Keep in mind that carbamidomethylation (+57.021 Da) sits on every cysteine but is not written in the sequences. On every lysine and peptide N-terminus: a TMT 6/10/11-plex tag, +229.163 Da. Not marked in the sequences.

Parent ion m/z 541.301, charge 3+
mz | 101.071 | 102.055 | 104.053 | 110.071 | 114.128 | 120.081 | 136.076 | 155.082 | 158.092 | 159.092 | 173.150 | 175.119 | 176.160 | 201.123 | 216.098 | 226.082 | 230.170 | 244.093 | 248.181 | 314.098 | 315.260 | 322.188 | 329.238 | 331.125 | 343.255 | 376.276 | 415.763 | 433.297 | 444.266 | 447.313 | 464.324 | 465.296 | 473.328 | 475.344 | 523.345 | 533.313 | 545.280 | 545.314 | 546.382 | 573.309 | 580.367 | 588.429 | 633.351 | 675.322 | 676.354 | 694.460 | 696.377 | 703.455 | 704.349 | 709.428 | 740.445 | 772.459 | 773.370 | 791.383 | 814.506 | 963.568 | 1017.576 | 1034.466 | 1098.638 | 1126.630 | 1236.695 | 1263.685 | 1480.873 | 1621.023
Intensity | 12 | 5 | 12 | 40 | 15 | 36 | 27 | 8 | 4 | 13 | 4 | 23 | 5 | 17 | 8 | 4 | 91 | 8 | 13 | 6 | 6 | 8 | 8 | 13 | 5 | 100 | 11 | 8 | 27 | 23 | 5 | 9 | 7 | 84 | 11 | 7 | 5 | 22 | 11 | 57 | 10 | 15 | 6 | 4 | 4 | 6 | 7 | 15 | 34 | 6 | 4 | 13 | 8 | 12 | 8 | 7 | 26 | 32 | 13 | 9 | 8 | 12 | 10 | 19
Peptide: VDEMSQDIVK
Confidence: very strong, 99%
Molecular formula: C64[13C]8H122N14[15N]2O23S
Calculated monoisotopic mass: 1620.8799 Da
Explained intensity: 52%
Backbone bonds with an ion: 9 of 9
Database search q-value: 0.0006
Source protein: Eukaryotic translation initiation factor 3 subunit H (EIF3H, O15372)
Neutral mass: 1620.881 Da
Order not shown by the fragments: none
Peaks accounted for:
| m/z | ion |
|---|---|
| 101.07 | imm(Q) |
| 102.06 | imm(E) |
| 104.05 | imm(M) |
| 230.17 | tag ion |
| 329.24 | b1 |
| 331.13 | internal SQD |
| 376.28 | y1 |
| 444.27 | b2 |
| 475.34 | y2 |
| 545.31 | a3 |
| 573.31 | b3 |
| 588.43 | y3 |
| 676.35 | a4 |
| 703.46 | y4 |
| 704.35 | b4 |
| 773.37 | b5-H2O |
| 791.38 | b5 |
| 1034.47 | b7 |

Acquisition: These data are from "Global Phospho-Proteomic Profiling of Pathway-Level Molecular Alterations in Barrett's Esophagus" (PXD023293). This sample is of Homo sapiens origin. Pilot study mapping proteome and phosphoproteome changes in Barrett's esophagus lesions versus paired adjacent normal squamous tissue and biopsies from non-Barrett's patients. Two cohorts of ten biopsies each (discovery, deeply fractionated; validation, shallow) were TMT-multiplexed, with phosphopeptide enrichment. Recorded for this sample: material: esophageal biopsy; multiplexed: Barrett's esophagus, paired adjacent normal and non-Barrett's control biopsies. Proteins were proteolysed with trypsin. MS/MS acquired on Q Exactive HF-X. Fragment peaks have been charge-reduced to 1+ wherever their charge could be determined.